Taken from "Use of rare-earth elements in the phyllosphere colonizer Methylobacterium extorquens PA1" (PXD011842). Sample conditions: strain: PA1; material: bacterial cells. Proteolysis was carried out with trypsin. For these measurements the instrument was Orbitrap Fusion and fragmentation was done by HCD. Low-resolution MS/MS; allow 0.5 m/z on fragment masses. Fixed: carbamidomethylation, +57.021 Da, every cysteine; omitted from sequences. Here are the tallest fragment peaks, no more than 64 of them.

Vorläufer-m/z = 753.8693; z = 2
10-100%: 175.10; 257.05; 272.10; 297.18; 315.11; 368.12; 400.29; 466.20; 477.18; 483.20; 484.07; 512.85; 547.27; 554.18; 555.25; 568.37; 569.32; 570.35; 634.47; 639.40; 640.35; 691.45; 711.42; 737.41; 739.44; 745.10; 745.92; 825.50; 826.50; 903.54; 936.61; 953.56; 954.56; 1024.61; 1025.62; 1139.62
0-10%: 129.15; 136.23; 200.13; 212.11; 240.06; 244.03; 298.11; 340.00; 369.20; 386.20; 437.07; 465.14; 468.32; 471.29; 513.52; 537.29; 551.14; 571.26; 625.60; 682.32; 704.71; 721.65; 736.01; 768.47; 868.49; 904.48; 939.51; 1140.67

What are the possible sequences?
(-17.03)-QGAQDAQGEAPAKPR 99%

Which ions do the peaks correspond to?
175.10 y1
212.11 a3
240.06 b3
272.10 y2
368.12 b4
369.20 b4 iso1
400.29 y3
465.14 b5-H2O
466.20 b5-NH3
468.32 y9-H2O²⁺
471.29 y4
477.18 y9²⁺
483.20 b5
484.07 b5 iso1
512.85 y10²⁺
537.29 b6-NH3
554.18 b6
555.25 b6 iso1
568.37 y5
569.32 y5 iso1
634.47 y12²⁺
639.40 y6
640.35 y6 iso1
682.32 b7
739.44 b8
745.10 precursor-H2O²⁺
768.47 y7
825.50 y8
826.50 y8 iso1
868.49 b9
939.51 b10
953.56 y9
954.56 y9 iso1
1024.61 y10
1025.62 y10 iso1
1139.62 y11
1140.67 y11 iso1

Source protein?
UPF0262 protein BK022_14910 (BK022_14910, A0A1S1P2X8), residues 7 to 21.

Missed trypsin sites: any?
No site was missed.

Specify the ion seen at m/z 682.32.
m/z 682.32 corresponds to b7, i.e. the first 7 residues (QGAQDAQ), charge 1+.